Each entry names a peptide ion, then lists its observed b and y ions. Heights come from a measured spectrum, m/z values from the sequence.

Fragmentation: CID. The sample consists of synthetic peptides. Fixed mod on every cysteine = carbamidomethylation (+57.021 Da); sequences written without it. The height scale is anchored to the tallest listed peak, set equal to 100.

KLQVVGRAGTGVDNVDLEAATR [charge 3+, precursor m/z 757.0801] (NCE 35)
242.186	4	b2
313.205	1	b6++
347.204	3	y3
370.245	2	b3
391.256	1	b7++
418.241	13	y4
455.285	2	b9++
469.313	5	b4
505.809	3	b10++
534.320	6	b11++
547.283	9	y5
552.270	1	y10++
568.382	7	b5
583.854	13	b12++
601.804	1	y11++
625.403	3	b6
630.315	2	y12++
641.367	39	b13++
660.367	35	y6
680.839	3	y13++
698.389	19	b14++
709.350	7	y14++
744.868	3	y15++
747.923	28	b15++
775.394	44	y7
781.504	2	b7
805.436	26	b16++
822.919	5	y16++
851.429	40	y17++
852.541	13	b8
861.979	3	b17++
874.463	9	y8
900.964	58	y18++
909.563	4	b9
926.500	12	b18++
950.498	62	y19++
962.018	5	b19++
988.506	32	y9
997.537	9	b20++
1010.611	3	b10
1014.527	100	y20++
1048.061	4	b21++
1067.632	3	b11
1071.069	93	y21++
1103.533	11	y10
1166.700	1	b12
1202.601	1	y11
1259.623	2	y12

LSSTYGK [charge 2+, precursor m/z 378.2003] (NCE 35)
147.113	2	y1
201.123	40	b2
204.134	2	y2
234.626	1	y4++
278.142	3	y5++
367.198	4	y3
468.245	5	y4
555.277	100	y5
609.288	1	b6
642.309	35	y6

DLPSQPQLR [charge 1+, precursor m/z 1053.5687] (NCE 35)
513.314	2	y4
728.405	1	y6
825.458	6	y7
938.542	100	y8

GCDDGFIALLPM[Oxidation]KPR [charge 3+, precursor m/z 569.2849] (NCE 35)
200.637	3	y3++
218.059	5	b2
333.086	2	b3
448.113	2	b4
471.284	2	y8++
527.826	4	y9++
547.302	2	y4
601.360	2	y10++
629.871	5	y11++
644.355	3	y5
687.384	15	y12++
744.898	100	y13++

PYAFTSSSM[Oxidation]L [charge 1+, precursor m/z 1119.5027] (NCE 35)
332.160	20	b3
366.169	11	y3
453.201	10	y4
479.229	34	b4
540.233	29	y5
580.277	87	b5
641.281	92	y6
667.309	72	b6
754.341	42	b7
788.349	100	y7
841.373	70	b8
859.387	49	y8
988.408	80	b9
1022.450	9	y9

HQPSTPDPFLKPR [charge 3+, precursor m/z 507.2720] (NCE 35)
266.125	17	b2
272.172	2	y2
330.713	2	y5++
379.240	100	y6++
400.267	5	y3
430.698	3	b8++
450.210	2	b4
485.279	12	y8++
513.351	10	y4
535.803	2	y9++
551.257	4	b5
579.319	2	y10++
627.846	57	y11++
660.419	4	y5
691.875	4	y12++
757.472	8	y6
763.337	42	b7
969.552	3	y8

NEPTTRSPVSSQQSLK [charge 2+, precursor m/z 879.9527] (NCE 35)
347.229	4	y3
475.287	2	y4
603.346	2	y5
659.360	2	y12++
690.378	5	y6
699.342	7	b6
706.842	4	b13++
750.358	7	b14++
758.410	100	y14++
777.410	12	y7
786.374	7	b7
806.900	3	b15++
822.931	5	y15++
973.531	10	y9
982.495	17	b9
1060.563	8	y10
1069.527	5	b10
1156.559	3	b11
1216.664	2	y11
1284.618	7	b12
1317.712	1	y12
1412.676	8	b13
1499.708	3	b14
1515.812	3	y14
1612.792	3	b15

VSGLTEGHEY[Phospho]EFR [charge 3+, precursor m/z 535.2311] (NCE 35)
187.108	4	b2
226.119	2	y3++
244.129	1	b3
322.187	2	y2
357.213	3	b4
391.196	2	b8++
455.717	2	b9++
480.684	1	y6++
509.195	6	y7++
573.716	3	y8++
624.240	27	y9++
641.753	2	b11++
680.782	6	y10++
709.293	100	y11++
715.287	1	b12++
752.809	59	y12++